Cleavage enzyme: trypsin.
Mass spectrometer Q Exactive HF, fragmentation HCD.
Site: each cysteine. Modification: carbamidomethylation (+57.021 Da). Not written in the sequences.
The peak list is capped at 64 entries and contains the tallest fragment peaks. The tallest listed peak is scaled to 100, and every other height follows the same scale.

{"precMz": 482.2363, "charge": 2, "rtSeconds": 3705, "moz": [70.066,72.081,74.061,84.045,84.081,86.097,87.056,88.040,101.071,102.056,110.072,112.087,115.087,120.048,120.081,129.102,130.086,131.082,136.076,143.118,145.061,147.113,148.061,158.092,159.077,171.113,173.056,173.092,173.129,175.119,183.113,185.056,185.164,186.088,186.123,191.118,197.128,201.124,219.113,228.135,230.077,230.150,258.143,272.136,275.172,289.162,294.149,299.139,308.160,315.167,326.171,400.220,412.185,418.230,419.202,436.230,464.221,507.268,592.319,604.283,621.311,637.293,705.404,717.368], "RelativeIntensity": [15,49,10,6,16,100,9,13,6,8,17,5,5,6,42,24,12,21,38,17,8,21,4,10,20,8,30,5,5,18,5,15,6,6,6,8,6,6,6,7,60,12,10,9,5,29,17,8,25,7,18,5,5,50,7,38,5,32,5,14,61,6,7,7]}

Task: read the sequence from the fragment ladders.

Precursor neutral mass is 962.458 Da (m/z 482.2363, charge state 2+).

y series, read from the C-terminus, beginning at water plus a proton (19.018):
y1 175.119: +156.101 = R
y 289.162: +114.043 = maybe N, or G + G
y 436.230: +147.068 = F
y 507.268: +71.038 = A
y 621.311: +114.043 = N
Remainder from the last y ion to MH+: 342.15 = a gap, left open

Reading the b ions from the N-terminus, with a proton (1.007) as the start:
b2 173.056: +172.049 = a gap that fits D + G (order open)
b3 230.077: +57.021 = G

From b 230.077, y 621.311 and the neutral mass: 113.08 = L/I

What the steps support is (172.049 Da)GLNAF(114.043 Da)R; they leave the rest open. I and L are not distinguished.

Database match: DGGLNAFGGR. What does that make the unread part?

172.049 = DG (calculated 172.048)
114.043 = GG (calculated 114.043)
Peptide mass: 962.457 Da (calculated).

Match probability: 99%
Annotation:
- 175.119: y1
- 289.162: y3
- 436.230: y4
- 507.268: y5
- 621.311: y6
- 173.056: b2
- 230.077: b3
- 158.092: y1-NH3
- 272.136: y3-NH3
- 419.202: y4-NH3
- 604.283: y6-NH3
- 717.368: y7-NH3
- 88.040: a1
- 145.061: a2
- 143.118: internal-GL-CO
- 171.113: internal-GL
- 186.088: internal-NA
- 191.118: internal-AF-CO
- 219.113: internal-AF
- 228.135: internal-LN
- 86.097: imm(L/I)
- 87.056: imm(N)
- 112.087: imm(R-NH3)
- 120.081: imm(F)